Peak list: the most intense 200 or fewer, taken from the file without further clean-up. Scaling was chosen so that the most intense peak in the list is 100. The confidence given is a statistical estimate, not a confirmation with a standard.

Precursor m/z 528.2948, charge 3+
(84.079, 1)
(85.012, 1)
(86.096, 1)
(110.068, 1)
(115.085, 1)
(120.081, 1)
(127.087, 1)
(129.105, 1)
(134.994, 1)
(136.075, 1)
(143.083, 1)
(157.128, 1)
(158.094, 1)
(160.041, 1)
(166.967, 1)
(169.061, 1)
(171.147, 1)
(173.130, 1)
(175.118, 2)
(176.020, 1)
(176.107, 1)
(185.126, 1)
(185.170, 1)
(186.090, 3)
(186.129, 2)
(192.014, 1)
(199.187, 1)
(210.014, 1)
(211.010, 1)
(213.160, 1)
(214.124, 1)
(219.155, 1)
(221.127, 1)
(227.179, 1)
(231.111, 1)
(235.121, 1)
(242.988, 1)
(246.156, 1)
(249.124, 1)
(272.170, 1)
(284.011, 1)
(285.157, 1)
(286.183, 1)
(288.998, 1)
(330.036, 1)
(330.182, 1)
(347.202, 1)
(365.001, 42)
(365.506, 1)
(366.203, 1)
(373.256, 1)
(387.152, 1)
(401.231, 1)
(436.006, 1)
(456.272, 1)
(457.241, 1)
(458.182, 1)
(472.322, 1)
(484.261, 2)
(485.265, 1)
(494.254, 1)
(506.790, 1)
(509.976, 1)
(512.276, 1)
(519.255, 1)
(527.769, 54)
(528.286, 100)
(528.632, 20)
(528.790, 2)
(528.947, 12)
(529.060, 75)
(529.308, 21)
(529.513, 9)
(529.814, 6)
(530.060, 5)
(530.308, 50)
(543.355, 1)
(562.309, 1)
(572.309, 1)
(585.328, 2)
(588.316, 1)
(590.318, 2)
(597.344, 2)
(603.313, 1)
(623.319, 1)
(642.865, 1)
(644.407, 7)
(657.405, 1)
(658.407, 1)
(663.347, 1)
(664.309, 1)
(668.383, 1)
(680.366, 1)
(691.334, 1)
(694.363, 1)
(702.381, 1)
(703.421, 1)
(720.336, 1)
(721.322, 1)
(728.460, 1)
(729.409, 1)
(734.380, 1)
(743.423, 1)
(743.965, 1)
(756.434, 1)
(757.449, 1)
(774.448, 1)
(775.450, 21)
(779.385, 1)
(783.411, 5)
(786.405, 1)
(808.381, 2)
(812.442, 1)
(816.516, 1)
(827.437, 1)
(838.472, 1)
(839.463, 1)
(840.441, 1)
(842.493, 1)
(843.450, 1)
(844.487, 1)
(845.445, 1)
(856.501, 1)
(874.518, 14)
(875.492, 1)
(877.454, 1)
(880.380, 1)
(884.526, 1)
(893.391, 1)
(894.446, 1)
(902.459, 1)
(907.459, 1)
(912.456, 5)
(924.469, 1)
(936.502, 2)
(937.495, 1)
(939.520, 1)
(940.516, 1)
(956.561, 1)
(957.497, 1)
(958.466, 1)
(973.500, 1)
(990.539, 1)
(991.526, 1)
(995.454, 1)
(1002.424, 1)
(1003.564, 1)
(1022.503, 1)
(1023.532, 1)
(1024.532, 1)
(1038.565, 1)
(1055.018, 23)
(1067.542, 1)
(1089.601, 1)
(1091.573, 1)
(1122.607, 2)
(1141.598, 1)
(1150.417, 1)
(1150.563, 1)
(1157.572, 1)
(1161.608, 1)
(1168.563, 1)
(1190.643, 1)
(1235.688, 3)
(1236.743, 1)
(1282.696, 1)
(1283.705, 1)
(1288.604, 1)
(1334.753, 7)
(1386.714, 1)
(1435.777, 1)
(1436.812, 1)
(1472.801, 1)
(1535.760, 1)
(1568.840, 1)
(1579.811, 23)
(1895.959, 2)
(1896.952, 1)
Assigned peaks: 175.12: y1, 246.16: y2, 603.31: y5, 702.38: y6, 839.46: y7, 936.50: y8, 1023.53: y9, 512.28: y9++, 1122.61: y10, 1235.69: y11, 1334.75: y12, 1435.78: y13, 249.12: b2, 158.09: y1-NH3, 231.11: b2-H2O, 330.18: b3-H2O, 221.13: a2, 84.08: K-NH3 immonium, 86.10: L/I immonium, 110.07: H immonium, 120.08: F immonium, 1024.53: y9 iso1
Sequence: FTVLVSPHVNKDAR
Confidence: fairly confident, 90%
Calculated monoisotopic mass: 1581.8627 Da
Bond coverage: 11 of 13
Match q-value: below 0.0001
Protein: Small ribosomal subunit protein uS10 (rpsJ, Q3K5Y7)
Position in protein: 49-62
Protein's organism: Pseudomonas fluorescens
Order not fixed by the main ion series: N10-D12

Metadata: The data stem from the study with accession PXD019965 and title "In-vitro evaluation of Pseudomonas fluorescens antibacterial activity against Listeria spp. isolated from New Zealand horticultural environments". The sample derives from Pseudomonas fluorescens. Pseudomonas fluorescens isolates from an apple packhouse that inhibit Listeria on solid media were profiled by whole-cell lysate proteomics to compare secretion system proteins, especially the type VI secretion system, among strains. Four strains were analysed. Recorded for this sample: material: cells; medium: BHI broth; time: 24 h growth; extract: whole-cell lysate, tryptic digest. The peptides result from digestion with trypsin. The peptides were measured on TripleTOF 6600.